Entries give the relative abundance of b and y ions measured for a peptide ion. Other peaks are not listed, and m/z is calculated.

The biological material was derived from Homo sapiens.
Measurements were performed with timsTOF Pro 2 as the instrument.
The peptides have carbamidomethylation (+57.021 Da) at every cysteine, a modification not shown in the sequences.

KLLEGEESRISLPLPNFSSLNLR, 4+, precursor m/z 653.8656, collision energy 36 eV
355.270 11 b3
402.246 14 y3
418.735 23 y7(2+)
484.313 14 b4
515.330 26 y4
521.780 14 b9(2+)
524.283 57 y9(2+)
541.334 15 b5
578.322 22 b10(2+)
602.362 78 y5
621.838 34 b11(2+)
670.377 17 b6
678.380 100 b12(2+)
689.394 47 y6
726.906 44 b13(2+)
783.448 46 b14(2+)
799.420 17 b7
836.462 55 y7
888.996 20 b16(2+)
950.505 14 y8
1042.553 8 b9
1047.558 22 y9
1049.563 13 b19(2+)
1129.592 16 y20(2+)
1160.642 10 y10
1242.669 11 b11
1355.753 7 b12

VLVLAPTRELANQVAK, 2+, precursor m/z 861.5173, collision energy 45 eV
312.228 88 b3
317.218 58 y3
445.277 93 y4
496.349 81 b5
559.320 85 y5
630.357 58 y6
1092.678 45 b10
1163.715 90 b11
1226.685 73 y11
1297.722 43 y12
1405.816 14 b13
1504.885 100 b14

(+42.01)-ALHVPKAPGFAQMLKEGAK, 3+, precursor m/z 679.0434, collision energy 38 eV
266.658 46 y5(2+)
364.198 82 b3
380.229 57 b7(2+)
404.214 53 y4
428.756 35 b8(2+)
463.266 24 b4
488.268 40 y9(2+)
530.801 55 b10(2+)
532.309 38 y5
566.319 42 b11(2+)
630.348 33 b12(2+)
638.840 33 y12(2+)
645.393 42 y6
674.358 100 y13(2+)
695.869 70 b13(2+)
738.406 39 y14(2+)
752.411 37 b14(2+)
759.451 39 b7
776.433 25 y7
786.932 39 y15(2+)
816.458 38 b15(2+)
836.466 26 y16(2+)
880.979 36 b16(2+)
904.492 49 y8
904.996 35 y17(2+)
913.525 20 b9
975.529 20 y9
1131.631 34 b11
1179.619 11 y11
1259.690 24 b12
1276.672 27 y12
1347.709 33 y13
1390.730 25 b13

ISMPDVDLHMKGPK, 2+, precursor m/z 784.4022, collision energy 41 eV
301.187 39 y3
429.282 44 y4
560.323 34 y5
643.312 53 b6
697.381 37 y6
758.339 50 b7
810.465 46 y7
925.492 100 y8
1024.561 36 y9
1139.588 26 y10
1236.641 66 y11
1267.617 32 b11
1324.639 18 b12
1367.681 5 y12
1454.713 55 y13

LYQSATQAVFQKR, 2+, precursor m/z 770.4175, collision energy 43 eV
277.155 93 b2
405.213 92 b3
431.272 85 y3
492.245 54 b4
563.282 41 b5
578.341 88 y4
664.330 65 b6
677.409 60 y5
748.446 100 y6
792.389 47 b7
863.426 52 b8
876.505 66 y7
962.494 77 b9
977.553 91 y8
1048.590 54 y9
1135.622 69 y10
1263.680 44 y11

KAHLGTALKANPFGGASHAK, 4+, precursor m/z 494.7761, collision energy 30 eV
337.198 65 b3
450.282 93 b4
496.306 100 b10(2+)
553.327 52 b11(2+)
570.299 24 y6
601.854 62 b12(2+)
627.321 85 y7
679.389 9 b7
792.473 46 b8
871.442 44 y9
920.568 58 b9
985.485 48 y10

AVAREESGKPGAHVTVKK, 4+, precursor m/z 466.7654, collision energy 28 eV
275.208 50 y2
356.229 80 y6(2+)
468.785 84 y9(2+)
475.324 74 y4
527.294 40 b5
541.783 45 b11(2+)
561.343 86 y11(2+)
574.392 24 y5
577.302 100 b12(2+)
604.859 56 y12(2+)
645.831 96 b13(2+)
656.336 97 b6
695.365 86 b14(2+)
711.451 50 y6
743.368 47 b7
745.889 55 b15(2+)
782.488 7 y7
795.423 50 b16(2+)
800.390 48 b8
839.510 34 y8
928.485 44 b9
936.562 42 y9